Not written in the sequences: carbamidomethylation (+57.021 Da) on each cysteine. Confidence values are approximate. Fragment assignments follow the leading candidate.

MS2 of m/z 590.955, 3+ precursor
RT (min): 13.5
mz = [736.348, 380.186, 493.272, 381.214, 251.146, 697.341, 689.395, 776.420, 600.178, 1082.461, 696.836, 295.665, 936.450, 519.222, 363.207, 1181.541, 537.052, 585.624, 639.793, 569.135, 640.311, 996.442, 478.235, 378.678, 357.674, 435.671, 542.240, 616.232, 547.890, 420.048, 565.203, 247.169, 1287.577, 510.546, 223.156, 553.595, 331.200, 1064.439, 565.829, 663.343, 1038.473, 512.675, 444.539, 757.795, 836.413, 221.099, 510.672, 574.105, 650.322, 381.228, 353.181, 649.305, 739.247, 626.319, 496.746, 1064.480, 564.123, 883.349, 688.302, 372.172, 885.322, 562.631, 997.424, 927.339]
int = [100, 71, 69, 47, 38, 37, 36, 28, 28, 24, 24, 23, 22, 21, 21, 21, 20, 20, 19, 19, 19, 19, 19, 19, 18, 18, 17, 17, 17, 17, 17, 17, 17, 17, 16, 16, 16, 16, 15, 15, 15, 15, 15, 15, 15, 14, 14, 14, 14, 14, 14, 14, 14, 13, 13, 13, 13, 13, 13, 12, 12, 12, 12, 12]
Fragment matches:
ion	m/z
y6	736.348
y10	1181.541
b2 +LH	251.146
b3 +E	380.186
b4 +L	493.272
b5^2 +P	295.665
b6 +V	689.395
b7 +S	776.420
b8 +C	936.450
y3-H2O	363.207
a2	223.156
internal HPH	372.172
Peptide call: LHELPVSCVSMHPHK [99%]
Monoisotopic mass: 1769.8705 Da; Explained intensity: 34%; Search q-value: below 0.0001; Neutral mass: 1769.843 Da; Order not fixed by the main ion series: L1-H2, S10-K15

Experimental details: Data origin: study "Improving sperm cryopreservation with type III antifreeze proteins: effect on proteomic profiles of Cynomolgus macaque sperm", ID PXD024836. For digestion, trypsin was used. The instrument in this experiment was timsTOF Pro.